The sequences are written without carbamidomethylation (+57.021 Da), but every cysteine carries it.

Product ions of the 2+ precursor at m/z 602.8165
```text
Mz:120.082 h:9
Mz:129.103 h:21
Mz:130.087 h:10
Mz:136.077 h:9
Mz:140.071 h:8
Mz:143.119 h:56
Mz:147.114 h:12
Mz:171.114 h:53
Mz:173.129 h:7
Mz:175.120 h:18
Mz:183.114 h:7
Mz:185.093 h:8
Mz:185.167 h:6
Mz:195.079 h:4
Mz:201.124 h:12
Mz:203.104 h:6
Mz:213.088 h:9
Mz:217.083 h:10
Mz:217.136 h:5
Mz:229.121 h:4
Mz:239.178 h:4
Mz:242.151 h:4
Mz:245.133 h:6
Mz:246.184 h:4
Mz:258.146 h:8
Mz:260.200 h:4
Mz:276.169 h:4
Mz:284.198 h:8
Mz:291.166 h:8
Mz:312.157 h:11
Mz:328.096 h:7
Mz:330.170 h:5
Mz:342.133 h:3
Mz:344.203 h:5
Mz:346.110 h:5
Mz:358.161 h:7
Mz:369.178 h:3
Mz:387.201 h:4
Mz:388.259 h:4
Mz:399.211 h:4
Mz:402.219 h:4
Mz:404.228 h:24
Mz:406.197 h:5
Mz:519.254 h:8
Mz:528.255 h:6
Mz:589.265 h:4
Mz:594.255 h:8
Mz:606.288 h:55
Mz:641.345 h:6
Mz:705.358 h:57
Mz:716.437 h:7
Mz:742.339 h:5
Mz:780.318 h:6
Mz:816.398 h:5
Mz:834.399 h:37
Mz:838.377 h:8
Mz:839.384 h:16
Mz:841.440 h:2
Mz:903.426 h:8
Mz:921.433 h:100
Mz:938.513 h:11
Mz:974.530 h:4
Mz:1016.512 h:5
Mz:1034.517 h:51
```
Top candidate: AVLSEVSDQTR [almost certain, 99%]
PTMs: none
Backbone bonds with an ion: 9 of 10
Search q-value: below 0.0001
Observed mass: 1203.618 Da
Explained peaks:
921.433: y8
705.358: y6
143.119: a2
606.288: y5
171.114: b2
1034.517: y9
834.399: y7
404.228: y3
175.120: y1
201.124: LS internal
312.157: LSE-H2O internal
217.083: SE internal
903.426: y8-H2O
284.198: b3
519.254: y4
173.129: LS-CO internal
183.114: LS-H2O internal
1016.512: y9-H2O
330.170: LSE internal
387.201: y3-NH3
229.121: EV internal
276.169: y2
589.265: y5-NH3

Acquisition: Sample source (organism): Arabidopsis thaliana. Sample conditions: strain: Col-0; genotype: wild type; material: seedlings (cotyledons); treatment: lincomycin; time: 6 days after sowing; extract: soluble protein fraction. Protein cleavage by trypsin. Run on Q Exactive.